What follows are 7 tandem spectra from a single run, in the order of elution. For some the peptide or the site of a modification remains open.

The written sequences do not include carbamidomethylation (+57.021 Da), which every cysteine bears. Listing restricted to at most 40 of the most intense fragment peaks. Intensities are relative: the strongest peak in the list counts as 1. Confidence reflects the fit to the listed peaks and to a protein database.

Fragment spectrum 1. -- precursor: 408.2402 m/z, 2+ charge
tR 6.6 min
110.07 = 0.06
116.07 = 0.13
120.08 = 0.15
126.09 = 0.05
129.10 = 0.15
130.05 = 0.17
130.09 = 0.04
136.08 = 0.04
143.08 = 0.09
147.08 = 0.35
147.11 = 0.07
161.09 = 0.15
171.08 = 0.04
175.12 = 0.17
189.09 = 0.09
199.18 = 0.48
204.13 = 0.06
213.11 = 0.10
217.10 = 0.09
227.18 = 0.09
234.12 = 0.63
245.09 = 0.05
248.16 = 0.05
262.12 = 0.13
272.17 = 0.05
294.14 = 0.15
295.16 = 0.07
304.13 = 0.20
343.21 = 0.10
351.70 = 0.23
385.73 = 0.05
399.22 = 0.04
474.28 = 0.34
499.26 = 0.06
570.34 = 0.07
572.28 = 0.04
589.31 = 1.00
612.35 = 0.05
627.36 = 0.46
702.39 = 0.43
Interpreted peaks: 175.12 [y1 +R] | 474.28 [y4 +GNK] | 589.31 [y5 +D] | 295.16 [y5^2+] | 702.39 [y6 +L] | 351.70 [y6^2+] | 227.18 [b2 +IL] | 572.28 [y5-NH3] | 199.18 [a2]
Leading candidate: ILDGNKR
Probability correct: 0.85
Precursor mass error: -0.3 ppm | Organism: Danio rerio

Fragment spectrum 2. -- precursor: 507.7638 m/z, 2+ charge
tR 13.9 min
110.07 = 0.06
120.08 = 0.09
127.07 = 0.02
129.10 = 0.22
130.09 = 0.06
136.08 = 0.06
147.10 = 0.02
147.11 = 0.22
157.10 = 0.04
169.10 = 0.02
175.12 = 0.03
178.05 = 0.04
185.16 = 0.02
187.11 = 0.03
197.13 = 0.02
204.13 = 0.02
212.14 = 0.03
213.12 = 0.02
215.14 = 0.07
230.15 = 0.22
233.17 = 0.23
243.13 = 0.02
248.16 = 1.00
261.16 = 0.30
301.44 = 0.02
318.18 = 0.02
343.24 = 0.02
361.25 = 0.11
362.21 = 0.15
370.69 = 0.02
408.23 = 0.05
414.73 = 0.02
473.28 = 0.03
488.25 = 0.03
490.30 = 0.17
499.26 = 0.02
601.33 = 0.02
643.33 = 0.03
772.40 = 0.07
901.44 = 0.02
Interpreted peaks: 175.12 [y1 +R] | 488.25 [y4 +SPE] | 601.33 [y5 +L] | 772.40 [y7 +GN] | 901.44 [y8 +E] | 243.13 [b2 +LE] | 215.14 [a2]
Leading candidate: LEGNLSPER
Probability correct: 0.80

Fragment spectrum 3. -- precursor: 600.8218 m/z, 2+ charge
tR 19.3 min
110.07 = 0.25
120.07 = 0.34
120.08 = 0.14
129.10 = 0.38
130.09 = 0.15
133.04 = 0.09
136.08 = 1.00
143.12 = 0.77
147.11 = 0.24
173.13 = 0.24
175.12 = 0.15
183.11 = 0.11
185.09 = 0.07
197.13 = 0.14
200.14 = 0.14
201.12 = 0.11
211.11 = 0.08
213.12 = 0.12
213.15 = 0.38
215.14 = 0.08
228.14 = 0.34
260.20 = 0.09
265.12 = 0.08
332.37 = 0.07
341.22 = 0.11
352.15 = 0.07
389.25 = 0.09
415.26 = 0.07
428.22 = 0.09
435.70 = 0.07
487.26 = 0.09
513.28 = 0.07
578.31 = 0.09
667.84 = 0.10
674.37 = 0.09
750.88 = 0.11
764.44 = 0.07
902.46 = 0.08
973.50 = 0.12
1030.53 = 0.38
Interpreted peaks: 147.11 [y1 +K] | 260.20 [y2 +L] | 1030.53 [y8] | 428.22 [b4] | 129.10 [y1-H2O] | 130.09 [y1-NH3] | 143.12 [a2] | 200.14 [int VQ-CO] | 228.14 [int VQ] | 110.07 [imm. H] | 136.08 [imm. Y]
Leading candidate: AVQEVHYNLK
Probability correct: 0.95
Precursor mass error: -0.7 ppm | Organism: Danio rerio

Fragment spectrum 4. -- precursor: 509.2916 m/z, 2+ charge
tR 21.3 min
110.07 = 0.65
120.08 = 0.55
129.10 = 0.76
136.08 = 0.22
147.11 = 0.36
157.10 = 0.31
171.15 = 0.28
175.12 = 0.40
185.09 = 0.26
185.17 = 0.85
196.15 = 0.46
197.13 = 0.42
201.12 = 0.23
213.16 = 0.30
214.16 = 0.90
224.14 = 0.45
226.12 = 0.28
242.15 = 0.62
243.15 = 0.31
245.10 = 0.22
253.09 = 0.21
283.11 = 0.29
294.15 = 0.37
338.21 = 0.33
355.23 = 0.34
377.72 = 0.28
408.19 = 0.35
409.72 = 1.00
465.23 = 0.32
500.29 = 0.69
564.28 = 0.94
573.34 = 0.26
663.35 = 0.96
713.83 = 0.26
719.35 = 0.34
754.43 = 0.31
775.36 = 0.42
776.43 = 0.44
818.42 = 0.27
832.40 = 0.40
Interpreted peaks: 147.11 [y1 +K] | 408.19 [y4 +GM[+15.9949]G] | 564.28 [y6 +VG] | 663.35 [y7 +V] | 776.43 [y8 +L] | 242.15 [b2 +QL] | 355.23 [b3 +L] | 129.10 [y1-H2O] | 224.14 [b2-H2O] | 338.21 [b3-NH3] | 214.16 [a2] | 500.29 [prec-H2O^2+]
Leading candidate: QLLVVGGM[+15.9949]GK
Probability correct: 0.85
Precursor mass error: -0.2 ppm | Organism: Danio rerio

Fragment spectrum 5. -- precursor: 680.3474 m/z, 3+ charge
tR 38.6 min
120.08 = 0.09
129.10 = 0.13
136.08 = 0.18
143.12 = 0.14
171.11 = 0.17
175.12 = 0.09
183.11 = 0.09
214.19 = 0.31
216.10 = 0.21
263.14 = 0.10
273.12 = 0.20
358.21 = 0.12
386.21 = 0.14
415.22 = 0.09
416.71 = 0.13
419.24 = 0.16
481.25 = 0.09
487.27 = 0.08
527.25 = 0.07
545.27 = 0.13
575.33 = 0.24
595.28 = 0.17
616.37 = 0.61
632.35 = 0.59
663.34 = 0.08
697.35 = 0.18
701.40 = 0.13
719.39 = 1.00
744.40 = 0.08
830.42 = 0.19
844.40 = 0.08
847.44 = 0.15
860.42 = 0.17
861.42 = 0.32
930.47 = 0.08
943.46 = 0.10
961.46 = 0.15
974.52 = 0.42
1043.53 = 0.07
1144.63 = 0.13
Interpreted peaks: none
Leading candidate: unidentified

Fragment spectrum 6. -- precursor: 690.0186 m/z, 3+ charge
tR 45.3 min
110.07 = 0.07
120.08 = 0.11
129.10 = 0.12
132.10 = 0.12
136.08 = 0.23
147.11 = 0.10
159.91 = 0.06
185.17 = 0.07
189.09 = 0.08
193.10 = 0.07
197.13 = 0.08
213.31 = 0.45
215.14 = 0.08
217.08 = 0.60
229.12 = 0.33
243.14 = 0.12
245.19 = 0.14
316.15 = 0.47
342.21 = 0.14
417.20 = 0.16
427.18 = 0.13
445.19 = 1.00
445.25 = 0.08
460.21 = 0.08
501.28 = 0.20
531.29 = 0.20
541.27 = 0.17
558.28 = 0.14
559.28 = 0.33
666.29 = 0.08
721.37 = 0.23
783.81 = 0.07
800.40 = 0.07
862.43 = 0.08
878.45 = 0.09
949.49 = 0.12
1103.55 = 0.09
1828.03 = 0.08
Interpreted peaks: none
Leading candidate: unidentified

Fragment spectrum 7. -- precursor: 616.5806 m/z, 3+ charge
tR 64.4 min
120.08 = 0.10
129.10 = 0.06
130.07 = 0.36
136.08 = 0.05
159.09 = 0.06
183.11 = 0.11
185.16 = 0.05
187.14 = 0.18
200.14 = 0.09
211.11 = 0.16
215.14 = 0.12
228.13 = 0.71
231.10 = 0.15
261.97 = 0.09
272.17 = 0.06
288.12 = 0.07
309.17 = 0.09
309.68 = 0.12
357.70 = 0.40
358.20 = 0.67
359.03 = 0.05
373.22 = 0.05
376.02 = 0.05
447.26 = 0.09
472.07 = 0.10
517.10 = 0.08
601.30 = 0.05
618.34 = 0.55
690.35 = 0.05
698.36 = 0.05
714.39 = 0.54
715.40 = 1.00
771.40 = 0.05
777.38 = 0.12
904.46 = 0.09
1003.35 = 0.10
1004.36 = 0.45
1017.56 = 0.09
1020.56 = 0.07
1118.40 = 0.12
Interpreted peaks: none
Leading candidate: no confident match

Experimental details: The sample was obtained from Danio rerio. The sample: material: gastrointestinal tract. Enzymatic digestion was performed using trypsin. The peptide ions were fragmented by HCD; the mass spectrometer was Q Exactive HF.